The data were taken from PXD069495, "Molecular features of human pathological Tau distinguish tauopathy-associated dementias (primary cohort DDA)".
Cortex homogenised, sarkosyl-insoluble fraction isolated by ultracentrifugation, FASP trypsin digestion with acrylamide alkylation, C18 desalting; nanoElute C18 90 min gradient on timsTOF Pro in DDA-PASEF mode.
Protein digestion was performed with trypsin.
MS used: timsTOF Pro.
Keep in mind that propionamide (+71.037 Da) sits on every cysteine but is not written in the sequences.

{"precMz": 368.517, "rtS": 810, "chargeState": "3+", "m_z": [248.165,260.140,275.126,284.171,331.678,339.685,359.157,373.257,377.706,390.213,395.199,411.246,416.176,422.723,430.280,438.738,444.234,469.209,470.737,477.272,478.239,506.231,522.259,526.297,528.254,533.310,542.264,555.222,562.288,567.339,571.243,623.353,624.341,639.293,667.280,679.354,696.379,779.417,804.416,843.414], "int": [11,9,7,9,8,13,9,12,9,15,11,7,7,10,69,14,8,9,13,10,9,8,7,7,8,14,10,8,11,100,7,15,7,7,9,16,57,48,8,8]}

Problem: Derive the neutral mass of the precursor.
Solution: 1102.529 Da, from (m/z − 1.00728) × 3.

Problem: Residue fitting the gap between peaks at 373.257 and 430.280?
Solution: They sit 57.023 apart, and that matches glycine (G) (residue mass 57.021).

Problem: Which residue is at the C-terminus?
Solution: Arginine (R)

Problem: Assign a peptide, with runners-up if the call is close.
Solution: YPM[Oxidation]EHGVVR (confidence 0.99)

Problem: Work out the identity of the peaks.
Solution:
mz,ion
373.257,y3
430.280,y4
567.339,y5
284.171,y5^2
696.379,y6
843.414,y7
470.737,y8^2
679.354,y6-17
339.685,y6-18^2
779.417,y7-64
438.738,y8-64^2
667.280,b6-64

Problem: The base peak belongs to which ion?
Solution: m/z 567.339 is assigned as y5, that is, the last 5 residues (HGVVR), charge 1+.

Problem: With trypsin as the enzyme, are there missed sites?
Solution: Zero.

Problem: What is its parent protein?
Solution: Beta-centractin (ACTR1B, P42025), residues 73 to 81.

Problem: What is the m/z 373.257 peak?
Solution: At m/z 373.257: y3, corresponding to the last 3 residues (VVR), charge 1+.